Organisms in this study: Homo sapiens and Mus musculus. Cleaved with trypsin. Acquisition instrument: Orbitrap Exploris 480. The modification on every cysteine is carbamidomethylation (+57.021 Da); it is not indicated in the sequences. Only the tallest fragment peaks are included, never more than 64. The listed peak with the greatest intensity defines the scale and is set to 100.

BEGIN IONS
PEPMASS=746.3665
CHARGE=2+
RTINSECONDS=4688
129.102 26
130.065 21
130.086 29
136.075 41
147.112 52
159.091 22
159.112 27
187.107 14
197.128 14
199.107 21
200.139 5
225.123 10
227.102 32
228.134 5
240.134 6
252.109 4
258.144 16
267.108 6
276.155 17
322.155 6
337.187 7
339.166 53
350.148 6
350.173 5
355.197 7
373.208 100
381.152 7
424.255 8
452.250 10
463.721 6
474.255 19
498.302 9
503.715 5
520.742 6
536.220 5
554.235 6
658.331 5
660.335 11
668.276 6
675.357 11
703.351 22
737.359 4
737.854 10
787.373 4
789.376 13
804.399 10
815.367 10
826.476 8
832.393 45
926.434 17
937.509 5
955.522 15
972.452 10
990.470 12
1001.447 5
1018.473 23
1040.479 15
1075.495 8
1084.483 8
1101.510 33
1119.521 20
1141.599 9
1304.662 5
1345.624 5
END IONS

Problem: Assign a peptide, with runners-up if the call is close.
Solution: (-17.03)-QLNLNHEWTPEK
Chance of being right: 99%
Alternative assignments: none

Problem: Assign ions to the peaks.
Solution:
m/z 147.11: y1
m/z 276.16: y2
m/z 373.21: y3
m/z 474.26: y4
m/z 660.34: y5
m/z 789.38: y6
m/z 926.43: y7
m/z 463.72: y7++
m/z 1040.48: y8
m/z 520.74: y8++
m/z 225.12: b2
m/z 339.17: b3
m/z 452.25: b4
m/z 703.35: b6
m/z 832.39: b7
m/z 1018.47: b8
m/z 1119.52: b9
m/z 1345.62: b11
m/z 129.10: y1-H2O
m/z 130.09: y1-NH3
m/z 258.14: y2-H2O
m/z 355.20: y3-H2O
m/z 815.37: b7-NH3
m/z 1001.45: b8-NH3
m/z 1101.51: b9-H2O
m/z 197.13: a2
m/z 424.26: a4
m/z 675.36: a6
m/z 804.40: a7
m/z 737.36: prec-H2O++
m/z 737.85: prec-NH3++
m/z 199.11: int(TP)
m/z 200.14: int(LN-CO)
m/z 227.10: int(PE)
m/z 228.13: int(LN)
m/z 252.11: int(NH)
m/z 267.11: int(HE)
m/z 381.15: int(NHE)
m/z 554.24: int(HEWT)
m/z 159.09: imm. W
Looks chimeric with: SVYWENTLHTLK, 2+, precursor 745.89. Ions: b2 187.11, b3 350.17, y4 498.30, y7 826.48, y8 955.52, y9 1141.60, y10 1304.66